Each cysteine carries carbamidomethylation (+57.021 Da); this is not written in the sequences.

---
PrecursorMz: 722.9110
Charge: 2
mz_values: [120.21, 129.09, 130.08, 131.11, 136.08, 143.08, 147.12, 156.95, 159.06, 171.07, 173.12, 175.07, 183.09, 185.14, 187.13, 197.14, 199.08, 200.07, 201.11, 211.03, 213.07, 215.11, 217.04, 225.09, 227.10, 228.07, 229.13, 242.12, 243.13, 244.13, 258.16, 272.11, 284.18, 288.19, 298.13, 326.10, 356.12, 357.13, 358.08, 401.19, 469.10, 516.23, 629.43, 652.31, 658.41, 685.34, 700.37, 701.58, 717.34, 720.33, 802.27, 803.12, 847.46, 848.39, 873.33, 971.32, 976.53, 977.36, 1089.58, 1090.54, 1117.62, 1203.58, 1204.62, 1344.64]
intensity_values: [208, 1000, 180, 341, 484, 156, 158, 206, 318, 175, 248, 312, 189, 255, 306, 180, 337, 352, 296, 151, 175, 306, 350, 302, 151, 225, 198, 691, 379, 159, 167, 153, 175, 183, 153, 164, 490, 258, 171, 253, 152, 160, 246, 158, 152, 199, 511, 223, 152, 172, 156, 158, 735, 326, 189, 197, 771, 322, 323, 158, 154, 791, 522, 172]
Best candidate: LQNLEFALN[Deamidated]LLR - 99%
Mods: deamidation on N9
Calculated mass: 1443.8086 Da
Intensity explained: 41%
Species: Homo sapiens
Neutral mass: 1443.807 Da
Order not fixed by the main ion series: L1-Q2
Matched peaks:
1203.58	y10
976.53	y8
847.46	y7
242.12	b2
1204.62	y10 isotope
700.37	y6
356.12	b3
848.39	y7 isotope
1089.58	y9
977.36	y8 isotope
175.07	y1
225.09	b2-NH3
401.19	y3
629.43	y5
288.19	y2
516.23	y4
1090.54	y9 isotope
717.34	a6
469.10	b4

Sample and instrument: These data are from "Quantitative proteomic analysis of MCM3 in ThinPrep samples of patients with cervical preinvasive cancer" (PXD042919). The sample analysed here came from Homo sapiens. Pilot clinical proteomics study testing whether proteins measured in residual ThinPrep cervical cytology samples (notably MCM3 and EVPL) can discriminate women with no lesion (NILM), ASC-US and low-grade lesion or worse (≥LSIL). These runs are the label-free DDA shotgun analyses of individual patient ThinPrep samples, measured in monthly batches on two Orbitrap instruments; targeted PRM was used for quantification. Recorded for this sample: material: cervical cytology cells (ThinPrep liquid-based sample); method: Orbitrap Fusion Lumos, DDA. The digestion used trypsin. Fragment tolerance: 0.5 m/z.